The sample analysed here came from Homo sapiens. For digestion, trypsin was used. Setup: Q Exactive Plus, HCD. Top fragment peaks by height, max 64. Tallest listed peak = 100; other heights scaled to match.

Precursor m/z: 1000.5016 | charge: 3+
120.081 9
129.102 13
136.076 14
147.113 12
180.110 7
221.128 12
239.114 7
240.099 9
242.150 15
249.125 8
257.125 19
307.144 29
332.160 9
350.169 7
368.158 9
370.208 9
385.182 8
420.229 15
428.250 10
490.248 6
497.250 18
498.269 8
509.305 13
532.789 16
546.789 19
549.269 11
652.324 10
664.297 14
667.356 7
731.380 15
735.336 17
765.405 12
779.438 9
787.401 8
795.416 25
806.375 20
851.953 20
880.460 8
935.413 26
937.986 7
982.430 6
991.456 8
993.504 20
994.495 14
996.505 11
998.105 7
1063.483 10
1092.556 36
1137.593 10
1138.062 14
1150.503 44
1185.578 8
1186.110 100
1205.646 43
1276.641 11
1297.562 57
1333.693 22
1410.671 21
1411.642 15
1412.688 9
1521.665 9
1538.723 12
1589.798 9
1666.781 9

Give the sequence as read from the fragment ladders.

For precursor m/z 1000.5016 and charge 3+: neutral mass 2998.483 Da.

The y ions, taken from the C-terminus, build up from water plus a proton (19.018):
y1 147.113: +128.095 = K
y2 307.144: +160.031 = C(+57.02)
y3 420.229: +113.085 = L/I
y4 549.269: +129.040 = E
y5 664.297: +115.028 = D
y6 735.336: +71.039 = A
y7 806.375: +71.039 = A
y8 935.413: +129.038 = E
y9 1063.483: +128.070 = Q
y10 1150.503: +87.020 = S
y11 1297.562: +147.059 = F
y13 1538.723: +241.161 = a gap, perhaps K + L/I, or L/I + Q
y14 1666.781: +128.058 = Q
The whole peptide (MH+) lies 1332.71 above the last y ion, matching a stretch of undetermined residues

Here is the b series, read from the N-terminus and starting from a proton (1.007):
b ion 652.324: +651.317 = a stretch of undetermined residues
b ion 765.405: +113.081 = L/I
b ion 993.504: +228.099 = a gap, perhaps D + L/I, or E + V, or M + P, or N + N
b ion 1092.556: +99.052 = V
b ion 1205.646: +113.090 = L/I
b ion 1333.693: +128.047 = Q
b ion 1589.798: +256.105 = possibly Q + Q

From b 1589.798, y 1538.723 and the neutral mass: 128.02 = Q
From b 1589.798, y 1297.562 and the neutral mass: 113.14 = L/I

Putting the steps together: <gap 651.317>L<gap 228.099>VLQQQLFSQEAADELC(cam)K. This is not a full sequence. Leu and Ile weigh the same, so both are written L.

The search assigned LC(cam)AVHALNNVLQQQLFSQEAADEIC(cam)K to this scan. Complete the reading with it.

- LC(cam)AVHA: calculated 651.316, observed 651.317
- NN: calculated 228.086, observed 228.099
Calculated mass 2998.464 Da; observed 2998.483 Da.

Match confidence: 0.90
What each peak is:
| m/z | ion |
|---|---|
| 120.081 | Imm-F |
| 129.102 | y1-H2O |
| 147.113 | y1 |
| 242.150 | internal LQ |
| 257.125 | internal QQ |
| 307.144 | y2 |
| 370.208 | internal LQQ |
| 385.182 | internal QQQ |
| 420.229 | y3 |
| 497.250 | b9 2+ |
| 498.269 | internal LQQQ |
| 546.789 | b10 2+ |
| 549.269 | y4 |
| 652.324 | b6 |
| 664.297 | y5 |
| 667.356 | b12 2+ |
| 731.380 | b13 2+ |
| 735.336 | y6 |
| 765.405 | b7 |
| 795.416 | b14 2+ |
| 806.375 | y7 |
| 851.953 | b15 2+ |
| 935.413 | y8 |
| 993.504 | b9 |
| 994.495 | p-H2O 3+ |
| 1063.483 | y9 |
| 1092.556 | b10 |
| 1150.503 | y10 |
| 1205.646 | b11 |
| 1297.562 | y11 |
| 1333.693 | b12 |
| 1410.671 | y12 |
| 1521.665 | y13-NH3 |
| 1538.723 | y13 |
| 1589.798 | b14 |
| 1666.781 | y14 |